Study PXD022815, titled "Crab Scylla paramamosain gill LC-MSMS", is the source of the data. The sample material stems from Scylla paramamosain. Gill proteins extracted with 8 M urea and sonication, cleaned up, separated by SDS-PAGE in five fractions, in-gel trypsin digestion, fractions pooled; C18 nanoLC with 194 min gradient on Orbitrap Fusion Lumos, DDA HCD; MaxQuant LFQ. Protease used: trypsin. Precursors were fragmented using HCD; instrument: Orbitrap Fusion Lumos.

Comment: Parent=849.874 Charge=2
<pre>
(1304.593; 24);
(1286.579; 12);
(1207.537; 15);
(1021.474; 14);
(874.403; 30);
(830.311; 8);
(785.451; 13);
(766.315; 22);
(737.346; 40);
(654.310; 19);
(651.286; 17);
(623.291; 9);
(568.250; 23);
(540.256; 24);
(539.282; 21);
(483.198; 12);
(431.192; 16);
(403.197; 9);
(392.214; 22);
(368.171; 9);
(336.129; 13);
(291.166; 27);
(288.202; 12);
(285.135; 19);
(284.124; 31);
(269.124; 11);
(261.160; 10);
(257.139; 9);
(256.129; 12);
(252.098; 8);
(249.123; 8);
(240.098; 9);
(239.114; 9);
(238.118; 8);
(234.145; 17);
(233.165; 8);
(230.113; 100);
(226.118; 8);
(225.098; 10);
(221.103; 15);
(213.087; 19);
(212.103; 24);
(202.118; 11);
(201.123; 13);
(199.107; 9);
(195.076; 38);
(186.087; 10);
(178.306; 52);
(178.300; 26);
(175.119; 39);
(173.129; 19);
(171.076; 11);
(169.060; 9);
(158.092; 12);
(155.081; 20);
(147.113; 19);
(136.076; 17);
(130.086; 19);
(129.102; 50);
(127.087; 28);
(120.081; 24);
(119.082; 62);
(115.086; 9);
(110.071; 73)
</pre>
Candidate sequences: {"TQTPGEFHM(+15.99)DFTGSK": 0.65, "TQTP(+15.99)GEFHMDFTGSK": 0.35}
Same sequence; the site is what is uncertain.
Neutral mass: 1697.733 Da
Marked peaks for the first candidate:
<pre>
(1304.593; 24) y12-CH4SO;
(1286.579; 12) ?;
(1207.537; 15) y11-CH4SO;
(1021.474; 14) y9-CH4SO;
(874.403; 30) y8-CH4SO;
(830.311; 8) ?;
(785.451; 13) ?;
(766.315; 22) ?;
(737.346; 40) y7-CH4SO;
(654.310; 19) y6;
(651.286; 17) ?;
(623.291; 9) ?;
(568.250; 23) internal PGEFH;
(540.256; 24) ?;
(539.282; 21) y5;
(483.198; 12) ?;
(431.192; 16) internal PGEF;
(403.197; 9) ?;
(392.214; 22) y4;
(368.171; 9) ?;
(336.129; 13) ?;
(291.166; 27) y3;
(288.202; 12) ?;
(285.135; 19) ?;
(284.124; 31) internal PGE;
(269.124; 11) ?;
(261.160; 10) ?;
(257.139; 9) ?;
(256.129; 12) internal TPG;
(252.098; 8) ?;
(249.123; 8) ?;
(240.098; 9) ?;
(239.114; 9) ?;
(238.118; 8) internal TPG-H2O;
(234.145; 17) y2;
(233.165; 8) ?;
(230.113; 100) b2;
(226.118; 8) ?;
(225.098; 10) ?;
(221.103; 15) ?;
(213.087; 19) b2-NH3;
(212.103; 24) b2-H2O;
(202.118; 11) a2;
(201.123; 13) ?;
(199.107; 9) ?;
(195.076; 38) ?;
(186.087; 10) ?;
(178.306; 52) ?;
(178.300; 26) ?;
(175.119; 39) ?;
(173.129; 19) ?;
(171.076; 11) ?;
(169.060; 9) ?;
(158.092; 12) ?;
(155.081; 20) ?;
(147.113; 19) y1;
(136.076; 17) ?;
(130.086; 19) y1-NH3;
(129.102; 50) y1-H2O;
(127.087; 28) ?;
(120.081; 24) imm(F);
(119.082; 62) ?;
(115.086; 9) ?;
(110.071; 73) imm(H)
</pre>